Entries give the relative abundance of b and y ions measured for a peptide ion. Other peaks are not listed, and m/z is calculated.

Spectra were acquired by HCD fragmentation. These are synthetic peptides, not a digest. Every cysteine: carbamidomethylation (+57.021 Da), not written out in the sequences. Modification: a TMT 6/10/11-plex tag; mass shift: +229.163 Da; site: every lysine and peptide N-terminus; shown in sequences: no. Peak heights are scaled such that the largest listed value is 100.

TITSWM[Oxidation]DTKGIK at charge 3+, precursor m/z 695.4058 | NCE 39
331.218;37 b1
376.276;50 y1
444.302;27 b2
452.323;24 y4²⁺
489.360;8 y2
502.847;100 y5²⁺
545.350;21 b3
546.381;29 y3
560.361;10 y6²⁺
632.382;19 b4
818.461;8 b5
1004.687;3 y5
1080.523;3 b7
1708.934;3 b11

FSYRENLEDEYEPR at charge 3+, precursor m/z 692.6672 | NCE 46
175.119;69 y1
272.172;100 y2
377.239;17 b1
392.221;4 b4²⁺
401.214;2 y3
456.742;1 b5²⁺
464.271;25 b2
513.764;6 b6²⁺
564.278;8 y4
570.306;2 b7²⁺
627.334;10 b3
634.827;4 b8²⁺
692.341;18 b9²⁺
693.320;12 y5
756.862;2 b10²⁺
808.347;4 y6
937.390;2 y7
1050.474;1 y8
1383.674;2 b9

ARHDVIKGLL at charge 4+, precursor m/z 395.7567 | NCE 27
132.102;14 y1
245.186;2 y2
355.201;15 b4²⁺
404.735;12 b5²⁺
426.940;17 b7³⁺
427.273;10 y9³⁺
445.947;100 b8³⁺
461.277;2 b6²⁺
483.642;84 b9³⁺
659.465;1 y4
668.417;1 b8²⁺

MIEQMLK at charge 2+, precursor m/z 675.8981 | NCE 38
361.211;100 b1
376.276;68 y1
474.295;33 b2
489.360;29 y2
603.337;31 b3
620.400;21 y3
731.396;31 b4
748.459;17 y4
862.436;23 b5
877.501;21 y5
975.520;12 b6
990.586;17 y6

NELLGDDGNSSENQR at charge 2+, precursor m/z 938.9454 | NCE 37
175.119;25 y1
303.178;7 y2
344.213;35 b1
417.220;25 y3
473.256;89 b2
546.263;4 y4
586.340;68 b3
633.295;8 y5
699.424;39 b4
720.327;9 y6
756.445;10 b5
834.370;3 y7
871.472;30 b6
891.391;100 y8
986.499;33 b7
1006.418;46 y9
1043.521;7 b8
1121.445;6 y10
1157.564;8 b9
1178.467;31 y11
1244.596;4 b10
1291.551;21 y12
1331.628;2 b11
1404.635;15 y13
1460.670;3 b12
1533.678;6 y14
1574.713;2 b13

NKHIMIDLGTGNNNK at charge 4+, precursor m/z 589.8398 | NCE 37
280.181;2 b3³⁺
302.684;1 y3²⁺
317.876;7 b4³⁺
344.213;1 b1
351.239;2 b2²⁺
361.556;6 b5³⁺
376.276;37 y1
419.769;35 b3²⁺
437.593;29 b7³⁺
475.288;2 b8³⁺
476.311;33 b4²⁺
490.319;21 y2
494.295;4 b9³⁺
541.831;34 b5²⁺
581.307;3 y9²⁺
598.373;15 b6²⁺
604.362;11 y3
623.014;2 b13³⁺
655.886;100 b7²⁺
712.428;15 b8²⁺
718.405;4 y4
740.939;20 b9²⁺
775.426;4 y5
791.463;3 b10²⁺
819.974;3 b11²⁺
876.995;2 b12²⁺

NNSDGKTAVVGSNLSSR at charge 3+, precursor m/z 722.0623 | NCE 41
175.119;77 y1
262.151;23 y2
344.213;44 b1
349.183;17 y3
458.256;25 b2
462.267;12 y4
537.801;23 b6²⁺
545.288;17 b3
576.310;10 y5
588.325;33 b7²⁺
623.843;69 b8²⁺
660.315;100 b4
663.342;10 y6
673.377;44 b9²⁺
717.336;12 b5
720.363;44 y7
722.912;25 b10²⁺
752.936;62 y13²⁺
794.938;12 b12²⁺
819.432;38 y8
851.960;25 b13²⁺
918.500;25 y9
989.537;27 y10
995.534;27 b16²⁺
1090.585;19 y11

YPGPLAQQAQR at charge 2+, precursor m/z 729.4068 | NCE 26
175.119;8 y1
374.215;1 y3
393.234;100 b1
456.257;2 y8²⁺
490.286;2 b2
533.294;24 y10²⁺
547.308;5 b3
630.332;2 y5
701.369;3 y6
757.445;4 b5
828.482;3 b6
911.506;4 y8
956.540;3 b7
968.527;3 y9
1065.580;86 y10
1084.599;2 b8
1283.695;3 b10

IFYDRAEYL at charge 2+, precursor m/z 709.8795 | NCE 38
132.102;15 y1
295.165;39 y2
343.254;100 b1
462.761;42 b5²⁺
490.323;56 b2
498.279;9 b6²⁺
562.801;86 b7²⁺
644.332;15 b8²⁺
651.346;100 y5
766.373;11 y6
768.413;84 b4
929.436;22 y7
1076.505;84 y8

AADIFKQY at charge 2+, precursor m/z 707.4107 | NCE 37
182.081;5 y1
301.207;31 b1
372.244;17 b2
487.271;100 b3
552.845;26 b6²⁺
600.355;37 b4
616.874;13 b7²⁺
667.398;23 y3
747.424;30 b5
814.466;24 y4
927.550;30 y5
1042.577;17 y6
1113.614;17 y7

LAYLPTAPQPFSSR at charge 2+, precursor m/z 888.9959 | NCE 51
175.119;19 y1
262.151;6 y2
343.254;100 b1
349.183;6 y3
414.291;99 b2
496.251;2 y4
577.355;36 b3
593.304;6 y5
690.439;13 b4
818.416;2 y7

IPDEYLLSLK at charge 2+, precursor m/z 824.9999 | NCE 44
343.254;100 b1
376.276;88 y1
489.360;32 y2
555.334;37 b3
576.392;54 y3
684.377;20 b4
689.476;37 y4
802.560;15 y5
847.440;21 b5
960.524;14 b6
965.623;7 y6
1073.608;5 b7
1094.666;7 y7
1160.640;4 b8
1306.746;15 y9

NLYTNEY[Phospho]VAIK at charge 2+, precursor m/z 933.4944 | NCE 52
344.213;100 b1
376.276;18 y1
457.297;29 b2
489.360;3 y2
560.397;4 y3
620.361;10 b3
721.408;3 b4
835.451;3 b5
964.494;2 b6